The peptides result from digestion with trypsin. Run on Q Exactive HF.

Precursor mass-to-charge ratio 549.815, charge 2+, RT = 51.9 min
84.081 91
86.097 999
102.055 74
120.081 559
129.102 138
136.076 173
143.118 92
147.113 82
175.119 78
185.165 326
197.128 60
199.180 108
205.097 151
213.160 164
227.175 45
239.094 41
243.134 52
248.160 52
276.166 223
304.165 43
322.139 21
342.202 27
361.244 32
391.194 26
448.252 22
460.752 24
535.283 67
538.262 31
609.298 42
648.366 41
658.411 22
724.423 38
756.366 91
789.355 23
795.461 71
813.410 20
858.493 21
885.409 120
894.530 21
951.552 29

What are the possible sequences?
1. FGVASYLLTK 0.99

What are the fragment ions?
147.113  y1
248.160  y2
361.244  y3
724.423  y6
795.461  y7
894.530  y8
951.552  y9
205.097  b2
304.165  b3
129.102  y1-H2O
199.180  int LL-CO
227.175  int LL
322.139  int ASY
84.081  immonium K-NH3
86.097  immonium L/I
120.081  immonium F
136.076  immonium Y

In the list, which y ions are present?
y1, y2, y3, y6, y7, y8 and y9.

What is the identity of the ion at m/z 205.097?
Assignment for m/z 205.097: b2, i.e. the first 2 residues (FG), charge 1+.

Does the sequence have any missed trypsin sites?
No missed cleavages.